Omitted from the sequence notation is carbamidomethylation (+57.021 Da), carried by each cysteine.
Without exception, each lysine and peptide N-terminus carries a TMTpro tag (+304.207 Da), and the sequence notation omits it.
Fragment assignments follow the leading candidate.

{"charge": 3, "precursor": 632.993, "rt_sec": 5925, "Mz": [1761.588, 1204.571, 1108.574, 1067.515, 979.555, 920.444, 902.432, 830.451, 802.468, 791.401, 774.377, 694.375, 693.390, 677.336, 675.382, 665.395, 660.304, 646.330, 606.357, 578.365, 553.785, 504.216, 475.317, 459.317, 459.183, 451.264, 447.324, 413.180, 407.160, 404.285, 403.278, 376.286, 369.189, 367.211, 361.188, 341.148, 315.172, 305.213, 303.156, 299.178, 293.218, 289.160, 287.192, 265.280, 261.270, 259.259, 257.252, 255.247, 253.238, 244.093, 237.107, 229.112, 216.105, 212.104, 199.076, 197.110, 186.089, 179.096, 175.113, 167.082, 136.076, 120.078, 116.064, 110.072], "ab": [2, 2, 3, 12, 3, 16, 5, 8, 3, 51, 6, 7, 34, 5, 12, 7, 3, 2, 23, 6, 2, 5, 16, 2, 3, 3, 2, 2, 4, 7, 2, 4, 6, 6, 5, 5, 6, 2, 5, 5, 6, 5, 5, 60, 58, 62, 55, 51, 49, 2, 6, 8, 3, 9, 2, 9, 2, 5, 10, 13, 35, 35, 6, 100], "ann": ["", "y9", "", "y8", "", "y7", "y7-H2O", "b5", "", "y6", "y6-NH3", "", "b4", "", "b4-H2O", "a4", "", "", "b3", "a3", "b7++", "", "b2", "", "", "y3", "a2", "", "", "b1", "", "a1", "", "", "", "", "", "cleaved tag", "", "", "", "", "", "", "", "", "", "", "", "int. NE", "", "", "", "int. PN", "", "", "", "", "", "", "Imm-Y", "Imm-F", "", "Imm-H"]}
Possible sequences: {"VAMSHFEPNEYIR": 0.99}
Molecular formula: C79[13C]7H130N20[15N]2O24S | Calculated monoisotopic mass: 1895.9525 Da | Bond coverage: 8 of 12 | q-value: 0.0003 | Source protein: Aconitate hydratase, mitochondrial (Aco2, A0A8C2QP39) | Position in protein: 40-52 | Measured neutral mass: 1895.957 Da | Stretches of unproven order: P8-E10, Y11-R13

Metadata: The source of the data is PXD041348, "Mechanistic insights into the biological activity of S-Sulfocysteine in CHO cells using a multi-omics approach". Source species: Cricetulus griseus. Sample details: run type: fraction series; strain: CHO-K1 GS; material: cells; extract: tryptic peptides, high pH reversed-phase fraction; fraction: fraction 3. The peptides result from digestion with trypsin. The instrument was timsTOF Pro.